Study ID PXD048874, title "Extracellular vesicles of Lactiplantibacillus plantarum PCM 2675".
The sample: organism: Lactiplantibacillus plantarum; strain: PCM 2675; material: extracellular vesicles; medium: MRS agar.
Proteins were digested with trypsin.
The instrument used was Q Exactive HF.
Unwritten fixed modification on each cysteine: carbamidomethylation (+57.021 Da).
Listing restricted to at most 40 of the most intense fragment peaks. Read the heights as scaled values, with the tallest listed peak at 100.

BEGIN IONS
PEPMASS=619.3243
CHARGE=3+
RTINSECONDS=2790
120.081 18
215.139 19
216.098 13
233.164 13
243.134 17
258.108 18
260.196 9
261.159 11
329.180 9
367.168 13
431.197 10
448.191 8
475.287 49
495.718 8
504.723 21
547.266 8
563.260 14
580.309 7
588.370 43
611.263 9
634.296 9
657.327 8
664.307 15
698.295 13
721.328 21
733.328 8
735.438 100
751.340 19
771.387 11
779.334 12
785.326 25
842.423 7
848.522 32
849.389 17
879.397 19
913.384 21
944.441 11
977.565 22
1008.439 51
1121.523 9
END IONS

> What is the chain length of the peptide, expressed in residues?
The peptide has 16 residues.

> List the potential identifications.
STRAM(ox)TSQEIFLSQIK
Confidence: 0.99

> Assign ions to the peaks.
y2 +IK = 260.196; y4 +SQ = 475.287; y5 +L = 588.370; y6 +F = 735.438; y7 +I = 848.522; y8 +E = 977.565; b5 = 563.260; b6 +T = 664.307; b7 +S = 751.340; b8 +Q = 879.397; b9 +E = 1008.439; b9++ = 504.723; b10 +I = 1121.523; b7-H2O = 733.328; b7-H2O++ = 367.168; b8-H2O++ = 431.197; b9-CH4SO = 944.441; b9-H2O++ = 495.718; int(SQ) = 216.098; int(IF-CO) = 233.164; int(QE) = 258.108; int(IF) = 261.159; int(LSQ) = 329.180; imm F = 120.081
Another precursor seems to contribute: IETAVAADAVQSSAM(ox)M(ox)AR (3+, m/z 618.63): b2 = 243.134; y5 = 611.263; y6 = 698.295; b8 = 771.387; y7 = 785.326; b9 = 842.423; y8 = 913.384